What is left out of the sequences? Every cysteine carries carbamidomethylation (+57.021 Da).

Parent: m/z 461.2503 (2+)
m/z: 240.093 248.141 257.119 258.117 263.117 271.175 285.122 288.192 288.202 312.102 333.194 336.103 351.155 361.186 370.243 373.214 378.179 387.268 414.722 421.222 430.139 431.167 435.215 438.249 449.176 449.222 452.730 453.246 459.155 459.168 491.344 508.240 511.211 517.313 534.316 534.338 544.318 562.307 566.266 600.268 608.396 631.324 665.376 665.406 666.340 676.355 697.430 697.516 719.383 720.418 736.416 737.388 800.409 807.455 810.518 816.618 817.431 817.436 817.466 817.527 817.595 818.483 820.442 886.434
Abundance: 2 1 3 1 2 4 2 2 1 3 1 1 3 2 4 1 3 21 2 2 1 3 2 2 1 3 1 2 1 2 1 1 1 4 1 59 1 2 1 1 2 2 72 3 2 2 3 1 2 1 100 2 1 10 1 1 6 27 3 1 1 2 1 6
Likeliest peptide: NAAMFVLR (99%)
Formula: C41H68N12O10S; Monoisotopic mass: 920.4902 Da; Error: -4.5 ppm; Matched intensity: 69%; Bonds covered: 6 of 7; Measured neutral mass: 920.486 Da; Cleavage: one end was not made by the enzyme; Order not shown by the fragments: L7-R8
Annotated peaks: y2 at 288.202, y3 at 387.268, y4 at 534.338, y5 at 665.376, y5^2+ at 333.194, y6 at 736.416, y7 at 807.455, y2-NH3 at 271.175, y3-NH3 at 370.243, y4-NH3 at 517.313, y6-NH3 at 719.383, prec-NH3^2+ at 452.730, internal-AMFV at 449.222

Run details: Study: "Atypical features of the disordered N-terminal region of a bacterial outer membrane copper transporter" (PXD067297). Derived from Caulobacter vibrioides NA1000. The sample: strain: NA1000; medium: PYE. The protease used was trypsin. The experiment used timsTOF Pro as its mass spectrometer.